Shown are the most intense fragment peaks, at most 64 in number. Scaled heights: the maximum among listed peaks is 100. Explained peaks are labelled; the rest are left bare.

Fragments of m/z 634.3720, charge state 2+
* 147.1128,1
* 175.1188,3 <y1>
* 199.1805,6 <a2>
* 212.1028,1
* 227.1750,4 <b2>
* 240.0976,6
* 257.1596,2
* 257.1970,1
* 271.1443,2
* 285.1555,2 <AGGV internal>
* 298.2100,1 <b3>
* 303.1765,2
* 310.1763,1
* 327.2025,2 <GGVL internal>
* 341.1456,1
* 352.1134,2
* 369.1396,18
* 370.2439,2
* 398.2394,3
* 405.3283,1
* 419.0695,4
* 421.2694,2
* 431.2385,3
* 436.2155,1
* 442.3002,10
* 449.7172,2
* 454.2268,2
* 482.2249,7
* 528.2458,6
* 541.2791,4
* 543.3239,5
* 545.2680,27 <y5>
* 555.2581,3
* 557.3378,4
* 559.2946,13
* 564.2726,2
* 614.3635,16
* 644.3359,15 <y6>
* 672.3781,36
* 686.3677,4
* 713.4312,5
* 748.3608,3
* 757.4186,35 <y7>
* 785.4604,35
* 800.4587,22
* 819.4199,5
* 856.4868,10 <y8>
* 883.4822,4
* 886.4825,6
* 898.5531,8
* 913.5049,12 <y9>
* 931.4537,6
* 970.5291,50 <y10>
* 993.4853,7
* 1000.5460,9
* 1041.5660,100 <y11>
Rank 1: LLAGGVLVPSGER
Posterior probability: 0.99
PTMs: none
Formula: C56H98N16O17
Error: -0.1 ppm
Matched intensity: 49%
Bonds covered: 8 of 12
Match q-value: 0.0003
Organism: Chlamydomonas reinhardtii
Stretches of unproven order: P9-E12

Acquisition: Organism of origin: Chlamydomonas reinhardtii. Recorded for this sample: material: cells, membrane-enriched pellet; treatment: control (UV-B blocked); time: 16 h; medium: High Salt Medium. The proteins were cleaved with trypsin. What were the spectra measured on? Q Exactive HF.